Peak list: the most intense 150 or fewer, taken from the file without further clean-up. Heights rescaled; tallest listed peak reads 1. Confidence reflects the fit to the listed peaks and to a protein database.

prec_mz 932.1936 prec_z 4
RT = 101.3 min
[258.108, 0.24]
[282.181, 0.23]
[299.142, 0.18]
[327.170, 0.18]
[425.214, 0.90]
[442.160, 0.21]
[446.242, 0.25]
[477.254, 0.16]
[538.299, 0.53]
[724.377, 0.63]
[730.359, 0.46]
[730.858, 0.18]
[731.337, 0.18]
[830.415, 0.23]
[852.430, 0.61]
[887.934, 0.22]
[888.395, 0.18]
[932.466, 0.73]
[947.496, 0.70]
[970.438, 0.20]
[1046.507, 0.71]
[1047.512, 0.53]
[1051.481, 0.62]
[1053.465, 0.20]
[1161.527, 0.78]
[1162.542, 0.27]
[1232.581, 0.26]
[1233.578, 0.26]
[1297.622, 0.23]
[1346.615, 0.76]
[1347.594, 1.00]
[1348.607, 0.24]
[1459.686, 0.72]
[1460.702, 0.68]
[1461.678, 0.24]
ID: TSSPTQFTFNKGESIYYDSILNADGHQWISYR
Conf.: probable
Modified residues: none
Formula: C168H241N43O54
Theoretical neutral mass: 3724.7434 Da
Precursor mass error: +0.5 ppm
Explained intensity: 62%
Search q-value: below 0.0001
Precursor neutral mass: 3724.745 Da
Peak annotations: 425.214: y3 | 1161.527: y9 | 1346.615: y11 | 1459.686: y12 | 1046.507: y8 | 1460.702: y12 isotope | 724.377: y5 | 852.430: y6 | 1047.512: y8 isotope | 538.299: y4 | 730.359: y12^2+ | 1232.581: y10 | 1233.578: y10 isotope | 258.108: b3-H2O | 830.415: y14^2+ | 887.934: y15^2+ | 442.160: internal YYD | 731.337: b7-H2O | 730.858: y12^2+ isotope

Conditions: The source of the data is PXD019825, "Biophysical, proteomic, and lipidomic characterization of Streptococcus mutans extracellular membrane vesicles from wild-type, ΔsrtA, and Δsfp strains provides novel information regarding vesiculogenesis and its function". The sample derives from Streptococcus mutans serotype C. The protease used was trypsin. The data come from Q Exactive HF.